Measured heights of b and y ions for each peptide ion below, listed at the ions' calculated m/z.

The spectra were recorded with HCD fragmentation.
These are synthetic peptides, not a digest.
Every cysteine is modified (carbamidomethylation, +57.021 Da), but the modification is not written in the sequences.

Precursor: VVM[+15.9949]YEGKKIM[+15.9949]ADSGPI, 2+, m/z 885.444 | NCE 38
132.102 18 y1
199.144 342 b2
229.155 999 y2
286.176 133 y3
346.180 287 b3
373.208 21 y4
488.235 11 y5
509.243 46 b4
559.272 15 y6
566.805 4 y11++
638.285 23 b5
695.307 7 b6
706.308 5 y7
823.402 6 b7
947.487 16 y9
951.497 23 b8
1064.581 9 b9
1132.603 29 y11
1261.646 16 y12
1424.709 11 y13

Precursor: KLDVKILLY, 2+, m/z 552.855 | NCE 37
182.081 999 y1
242.186 178 b2
295.165 677 y2
349.234 234 b6++
357.213 273 b3
374.752 70 y6++
405.776 186 b7++
456.282 913 b4
584.377 521 b5
649.428 148 y5
697.461 695 b6
810.545 640 b7
863.524 74 y7
923.629 99 b8

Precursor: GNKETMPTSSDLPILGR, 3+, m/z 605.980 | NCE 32
172.072 7 b2
175.119 172 y1
232.140 57 y2
278.184 214 y5++
300.167 42 b3
334.726 23 y6++
345.224 104 y3
379.679 15 b7++
429.209 34 b4
430.203 26 b8++
458.309 92 y4
530.257 43 b5
555.361 999 y5
578.322 92 y11++
661.297 185 b6
668.445 169 y6
783.472 89 y7
859.398 33 b8
870.504 95 y8
957.536 111 y9
1058.584 53 y10
1148.489 70 b11